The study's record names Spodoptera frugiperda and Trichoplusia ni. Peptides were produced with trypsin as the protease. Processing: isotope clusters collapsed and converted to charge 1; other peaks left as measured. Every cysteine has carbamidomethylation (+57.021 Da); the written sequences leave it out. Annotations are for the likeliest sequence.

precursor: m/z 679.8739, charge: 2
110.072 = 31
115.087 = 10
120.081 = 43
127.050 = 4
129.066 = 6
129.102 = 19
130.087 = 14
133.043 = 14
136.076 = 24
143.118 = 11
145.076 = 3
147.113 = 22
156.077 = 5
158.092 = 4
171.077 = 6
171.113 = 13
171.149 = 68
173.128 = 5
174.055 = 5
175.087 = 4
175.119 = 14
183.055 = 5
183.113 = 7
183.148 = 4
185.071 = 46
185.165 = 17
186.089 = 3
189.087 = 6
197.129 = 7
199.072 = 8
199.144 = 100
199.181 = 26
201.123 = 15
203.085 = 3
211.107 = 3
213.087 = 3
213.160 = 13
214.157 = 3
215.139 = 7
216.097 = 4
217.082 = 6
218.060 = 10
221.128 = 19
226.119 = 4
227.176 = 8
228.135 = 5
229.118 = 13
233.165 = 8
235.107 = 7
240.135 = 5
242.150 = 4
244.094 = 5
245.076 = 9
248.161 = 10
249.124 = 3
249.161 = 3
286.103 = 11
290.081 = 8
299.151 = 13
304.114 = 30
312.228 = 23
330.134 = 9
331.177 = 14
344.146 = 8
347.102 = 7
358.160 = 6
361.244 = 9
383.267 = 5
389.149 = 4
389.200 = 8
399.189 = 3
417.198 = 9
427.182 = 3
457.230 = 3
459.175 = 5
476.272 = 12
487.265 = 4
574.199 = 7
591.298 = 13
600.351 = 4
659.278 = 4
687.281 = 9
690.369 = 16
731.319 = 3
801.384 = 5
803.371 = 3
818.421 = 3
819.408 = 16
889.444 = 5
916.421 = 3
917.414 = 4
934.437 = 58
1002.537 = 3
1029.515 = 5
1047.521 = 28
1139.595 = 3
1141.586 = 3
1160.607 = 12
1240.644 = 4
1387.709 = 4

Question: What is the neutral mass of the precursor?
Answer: It is 1357.733 Da, since (m/z − 1.00728) × 2 gives that value.

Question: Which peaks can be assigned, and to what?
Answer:
199.144  b2
171.149  a2
934.437  y8
1047.521  y9
312.228  b3
147.113  y1
129.102  y1-H2O
690.369  y6
819.408  y7
130.087  y1-NH3
591.298  y5
476.272  y4
1160.607  y10
248.161  y2
361.244  y3
344.146  internal N(+0.98)EV
358.160  internal LN(+0.98)E
1029.515  y9-H2O
459.175  internal N(+0.98)EVD
917.414  y8-NH3
916.421  y8-H2O
457.230  internal LN(+0.98)EV

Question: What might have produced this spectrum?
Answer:
#1 VVILN(+0.98)EVDDLTK: near certain, 99%